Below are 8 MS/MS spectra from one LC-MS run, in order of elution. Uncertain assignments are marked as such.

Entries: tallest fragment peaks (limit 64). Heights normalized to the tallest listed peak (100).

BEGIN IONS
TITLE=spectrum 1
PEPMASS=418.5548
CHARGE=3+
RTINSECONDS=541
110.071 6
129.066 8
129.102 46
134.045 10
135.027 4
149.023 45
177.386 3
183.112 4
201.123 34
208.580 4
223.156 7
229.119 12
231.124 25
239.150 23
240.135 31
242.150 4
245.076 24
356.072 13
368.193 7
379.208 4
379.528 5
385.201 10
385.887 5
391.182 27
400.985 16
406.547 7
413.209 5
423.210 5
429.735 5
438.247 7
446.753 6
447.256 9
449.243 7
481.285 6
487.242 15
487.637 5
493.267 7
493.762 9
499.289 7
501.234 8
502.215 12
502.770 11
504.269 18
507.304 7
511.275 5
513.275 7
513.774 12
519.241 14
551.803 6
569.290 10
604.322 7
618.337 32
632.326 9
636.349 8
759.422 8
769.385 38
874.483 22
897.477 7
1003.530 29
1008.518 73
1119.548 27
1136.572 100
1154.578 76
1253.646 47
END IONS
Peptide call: VEQKHIQKED (0.99)
Calculated monoisotopic mass: 1252.6412 Da | Share of listed intensity explained: 53% | Backbone bonds with an ion: 8 of 9
Ion assignments: 1136.572 is y9-H2O, 1154.578 is y9, 1008.518 is y8-NH3, 1253.646 is parent, 769.385 is y6, 201.123 is a2, 391.182 is y3, 245.076 is y2-H2O, 504.269 is y8-H2O++, 519.241 is y4, 502.215 is y4-NH3, 229.119 is b2, 134.045 is y1, 632.326 is y5, 501.234 is y4-H2O, 449.243 is y7++, 604.322 is b5-H2O, 897.477 is y7, 513.275 is y8++, 499.289 is internal IQKE, 507.304 is internal QKHI, 110.071 is immonium H, 551.803 is b9-H2O++, 379.208 is internal HIQ, 242.150 is internal IQ

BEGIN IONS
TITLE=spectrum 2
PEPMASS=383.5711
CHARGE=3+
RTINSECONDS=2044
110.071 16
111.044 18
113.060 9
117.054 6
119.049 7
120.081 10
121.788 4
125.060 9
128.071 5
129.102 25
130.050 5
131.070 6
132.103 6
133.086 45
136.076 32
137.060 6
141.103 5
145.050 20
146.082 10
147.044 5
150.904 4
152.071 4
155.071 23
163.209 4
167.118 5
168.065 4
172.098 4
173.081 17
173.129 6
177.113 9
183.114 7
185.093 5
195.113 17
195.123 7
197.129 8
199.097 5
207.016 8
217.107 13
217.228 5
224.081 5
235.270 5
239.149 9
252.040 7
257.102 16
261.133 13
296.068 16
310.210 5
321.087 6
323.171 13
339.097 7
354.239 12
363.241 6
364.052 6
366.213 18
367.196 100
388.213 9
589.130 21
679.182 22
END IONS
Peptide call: unidentified

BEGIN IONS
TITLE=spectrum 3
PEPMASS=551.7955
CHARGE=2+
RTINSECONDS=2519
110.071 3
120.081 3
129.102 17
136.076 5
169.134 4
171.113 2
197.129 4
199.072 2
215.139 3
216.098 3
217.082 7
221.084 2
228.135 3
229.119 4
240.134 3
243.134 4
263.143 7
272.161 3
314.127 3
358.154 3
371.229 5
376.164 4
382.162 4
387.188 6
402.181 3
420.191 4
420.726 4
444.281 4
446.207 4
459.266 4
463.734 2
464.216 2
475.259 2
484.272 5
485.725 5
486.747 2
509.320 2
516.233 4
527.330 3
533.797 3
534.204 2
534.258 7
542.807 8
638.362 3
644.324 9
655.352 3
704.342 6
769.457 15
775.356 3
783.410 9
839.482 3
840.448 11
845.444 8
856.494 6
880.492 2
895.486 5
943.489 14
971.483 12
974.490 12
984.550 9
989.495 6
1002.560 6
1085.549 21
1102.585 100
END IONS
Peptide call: KEEEKPVML (0.99)
Calculated monoisotopic mass: 1101.5740 Da | Share of listed intensity explained: 44% | Backbone bonds with an ion: 7 of 8
Ion assignments: 1102.585 is parent, 943.489 is a8, 974.490 is y8, 971.483 is b8, 840.448 is b7, 644.324 is b5, 845.444 is y7, 263.143 is y2, 387.188 is b3, 459.266 is y4, 516.233 is b4, 420.726 is b7++, 240.134 is b2-H2O
Apparently also in the isolation window: RLKELESQV, 2+, precursor 551.32. Ions: 527.330 is b4, 704.342 is y6, 769.457 is b6, 856.494 is b7, 984.550 is b8

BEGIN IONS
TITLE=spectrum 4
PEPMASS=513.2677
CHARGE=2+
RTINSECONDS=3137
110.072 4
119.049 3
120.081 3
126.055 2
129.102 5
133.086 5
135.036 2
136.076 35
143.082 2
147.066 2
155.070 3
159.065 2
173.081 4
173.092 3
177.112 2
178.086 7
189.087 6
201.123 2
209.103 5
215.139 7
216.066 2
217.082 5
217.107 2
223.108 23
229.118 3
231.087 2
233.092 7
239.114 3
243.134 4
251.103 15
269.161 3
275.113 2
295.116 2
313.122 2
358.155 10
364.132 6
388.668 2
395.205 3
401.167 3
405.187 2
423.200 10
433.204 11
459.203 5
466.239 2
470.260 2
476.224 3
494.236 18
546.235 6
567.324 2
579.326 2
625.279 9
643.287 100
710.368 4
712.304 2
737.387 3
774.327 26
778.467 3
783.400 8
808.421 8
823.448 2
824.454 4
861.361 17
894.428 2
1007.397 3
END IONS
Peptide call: LESEVAQHL (0.90)
Calculated monoisotopic mass: 1024.5189 Da | Share of listed intensity explained: 7% | Backbone bonds with an ion: 4 of 8
Ion assignments: 783.400 is y7, 215.139 is a2, 459.203 is b4, 110.072 is immonium H, 243.134 is b2, 269.161 is y2, 567.324 is y5, 894.428 is b8
Apparently also in the isolation window: YSMPSTHAM, 2+, precursor 512.72. Ions: 251.103 is b2, 358.155 is y3, 546.235 is y5, 643.287 is y6, 774.327 is y7, 861.361 is y8

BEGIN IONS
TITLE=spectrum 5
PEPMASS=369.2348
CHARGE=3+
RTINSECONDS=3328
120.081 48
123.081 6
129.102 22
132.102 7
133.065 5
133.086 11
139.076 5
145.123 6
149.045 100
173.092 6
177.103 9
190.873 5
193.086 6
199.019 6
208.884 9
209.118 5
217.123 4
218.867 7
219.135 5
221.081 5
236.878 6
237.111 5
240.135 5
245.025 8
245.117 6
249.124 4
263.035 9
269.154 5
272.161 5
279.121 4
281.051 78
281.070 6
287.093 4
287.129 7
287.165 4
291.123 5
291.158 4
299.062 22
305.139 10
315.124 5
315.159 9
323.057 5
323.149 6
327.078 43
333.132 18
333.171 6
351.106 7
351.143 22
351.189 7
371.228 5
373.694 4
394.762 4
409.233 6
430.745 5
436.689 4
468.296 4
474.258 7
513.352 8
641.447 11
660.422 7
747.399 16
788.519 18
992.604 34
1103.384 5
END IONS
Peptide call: IGFFKRPLK (0.95)
Calculated monoisotopic mass: 1104.6808 Da | Share of listed intensity explained: 20% | Backbone bonds with an ion: 5 of 8
Ion assignments: 120.081 is immonium F, 992.604 is y8, 129.102 is y1-H2O, 788.519 is y6, 641.447 is y5, 513.352 is y4, 468.296 is y7++, 394.762 is y6++

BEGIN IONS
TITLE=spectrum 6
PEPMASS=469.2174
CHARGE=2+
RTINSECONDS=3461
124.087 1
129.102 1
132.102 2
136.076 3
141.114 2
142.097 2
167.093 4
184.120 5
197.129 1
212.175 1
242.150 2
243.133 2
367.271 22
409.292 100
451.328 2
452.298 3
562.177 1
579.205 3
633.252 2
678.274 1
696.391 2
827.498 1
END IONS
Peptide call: YEDGNVQL (0.90)
Calculated monoisotopic mass: 936.4189 Da | Share of listed intensity explained: 8% | Backbone bonds with an ion: 3 of 7
Ion assignments: 579.205 is b5, 136.076 is immonium Y, 243.133 is y2-NH3, 242.150 is y2-H2O, 132.102 is y1, 678.274 is b6, 562.177 is b5-NH3

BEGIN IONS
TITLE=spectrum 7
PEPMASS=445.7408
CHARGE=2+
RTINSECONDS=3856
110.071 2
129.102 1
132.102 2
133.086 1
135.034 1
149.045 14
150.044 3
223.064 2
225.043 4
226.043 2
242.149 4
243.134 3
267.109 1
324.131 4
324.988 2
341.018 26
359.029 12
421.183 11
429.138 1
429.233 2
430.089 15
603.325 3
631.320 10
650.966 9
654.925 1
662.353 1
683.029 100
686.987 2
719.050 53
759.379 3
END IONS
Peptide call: HEGPPLQL (0.90)
Calculated monoisotopic mass: 889.4658 Da | Share of listed intensity explained: 15% | Backbone bonds with an ion: 5 of 7
Ion assignments: 421.183 is b4, 631.320 is b6, 242.149 is y2-H2O, 324.131 is b3, 759.379 is b7, 603.325 is a6, 243.134 is y2-NH3, 110.071 is immonium H, 132.102 is y1, 267.109 is b2

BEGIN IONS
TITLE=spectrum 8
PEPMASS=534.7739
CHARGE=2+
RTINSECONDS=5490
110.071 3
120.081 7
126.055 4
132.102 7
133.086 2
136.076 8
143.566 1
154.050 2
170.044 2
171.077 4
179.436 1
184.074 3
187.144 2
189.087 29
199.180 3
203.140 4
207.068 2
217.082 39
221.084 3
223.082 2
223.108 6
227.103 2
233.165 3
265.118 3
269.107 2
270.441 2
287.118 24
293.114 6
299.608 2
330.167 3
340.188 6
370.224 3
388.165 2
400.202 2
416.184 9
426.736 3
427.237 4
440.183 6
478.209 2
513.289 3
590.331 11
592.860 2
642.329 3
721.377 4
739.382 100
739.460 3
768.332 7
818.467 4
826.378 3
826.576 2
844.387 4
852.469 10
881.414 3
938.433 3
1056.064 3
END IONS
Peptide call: SEIPEIIHM (0.99)
Calculated monoisotopic mass: 1067.5321 Da | Share of listed intensity explained: 64% | Backbone bonds with an ion: 6 of 8
Ion assignments: 739.382 is y6, 217.082 is b2, 189.087 is a2, 287.118 is y2, 590.331 is internal PEIIH, 852.469 is y7, 340.188 is internal EIP, 721.377 is y6-H2O, 110.071 is immonium H, 330.167 is b3, 642.329 is y5, 513.289 is y4, 426.736 is y7++, 400.202 is y3, 227.103 is internal PE, 269.107 is y2-H2O

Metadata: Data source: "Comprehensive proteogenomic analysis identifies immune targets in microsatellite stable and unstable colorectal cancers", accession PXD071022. Sample source (organism): Homo sapiens. Sample conditions: material: primary tumor tissue (colon); clinical group: colorectal adenocarcinoma; extract: HLA class I peptides (W6/32 immunoprecipitation). The peptides went into the measurement without being digested by a protease. Which instrument? Orbitrap Ascend.